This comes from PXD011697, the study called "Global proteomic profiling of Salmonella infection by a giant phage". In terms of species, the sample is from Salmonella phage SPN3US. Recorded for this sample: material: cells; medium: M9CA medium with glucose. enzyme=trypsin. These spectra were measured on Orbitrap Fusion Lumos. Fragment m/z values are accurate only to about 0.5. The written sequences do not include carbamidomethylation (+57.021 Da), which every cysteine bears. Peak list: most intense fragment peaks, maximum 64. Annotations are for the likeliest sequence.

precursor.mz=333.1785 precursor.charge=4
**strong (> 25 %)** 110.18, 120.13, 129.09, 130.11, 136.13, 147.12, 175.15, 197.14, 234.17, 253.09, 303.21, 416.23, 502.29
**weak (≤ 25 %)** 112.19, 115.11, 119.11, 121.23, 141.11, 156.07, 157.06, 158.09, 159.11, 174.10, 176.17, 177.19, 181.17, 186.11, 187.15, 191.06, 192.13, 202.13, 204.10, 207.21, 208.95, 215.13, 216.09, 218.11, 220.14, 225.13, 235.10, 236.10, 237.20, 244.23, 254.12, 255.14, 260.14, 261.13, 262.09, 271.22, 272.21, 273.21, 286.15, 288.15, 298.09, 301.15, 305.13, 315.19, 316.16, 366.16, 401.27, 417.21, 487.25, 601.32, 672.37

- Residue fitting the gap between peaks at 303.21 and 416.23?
  The residue mass of leucine or isoleucine (L/I) is 113.08, which matches the gap of 113.02.

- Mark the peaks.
  175.15 y1 +R; 303.21 y2 +K; 416.23 y3 +L; 487.25 y4 +A; 244.23 y4++; 601.32 y5 +N; 301.15 y5++; 672.37 y6 +A; 157.06 y1-H2O; 158.09 y1-NH3; 286.15 y2-NH3; 215.13 a2; 225.13 b2-H2O or y6+++; 110.18 Imm-H; 136.13 Imm-Y; 417.21 y3 isotope

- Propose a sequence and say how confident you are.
  ELDHYANALKR [99%]

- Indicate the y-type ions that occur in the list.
  y1, y2, y3, y4, y5 and y6.

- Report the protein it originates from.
  DNA-directed RNA polymerase (SPN3US_0034, G5DEC7), residues 335 to 345.

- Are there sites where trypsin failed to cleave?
  Missed sites: 1, after K10.

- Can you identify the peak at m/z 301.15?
  m/z 301.15, ion y5++, the last 5 residues (NALKR), charge 2+.